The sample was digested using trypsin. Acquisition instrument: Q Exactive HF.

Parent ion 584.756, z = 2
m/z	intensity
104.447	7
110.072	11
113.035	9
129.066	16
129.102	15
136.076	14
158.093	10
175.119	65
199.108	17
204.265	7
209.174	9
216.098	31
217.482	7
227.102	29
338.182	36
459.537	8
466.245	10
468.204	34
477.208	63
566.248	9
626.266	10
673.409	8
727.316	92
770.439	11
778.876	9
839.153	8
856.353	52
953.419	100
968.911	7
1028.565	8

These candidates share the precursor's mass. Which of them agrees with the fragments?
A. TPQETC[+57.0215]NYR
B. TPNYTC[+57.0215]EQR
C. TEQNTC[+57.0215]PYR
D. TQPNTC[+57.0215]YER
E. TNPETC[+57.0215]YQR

Pick E, TNPETC[+57.0215]YQR. Series b and y, matched ions: 3 for A, 3 for B, 2 for C, 1 for D and 8 for E.

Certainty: 99%
Explained peaks:
175.119 → y1
466.245 → y3
626.266 → y4
727.316 → y5
856.353 → y6
953.419 → y7
477.208 → y7^2
216.098 → b2
158.093 → y1-NH3
468.204 → y7-H2O^2
199.108 → internal PE-CO
227.102 → internal PE
136.076 → imm. Y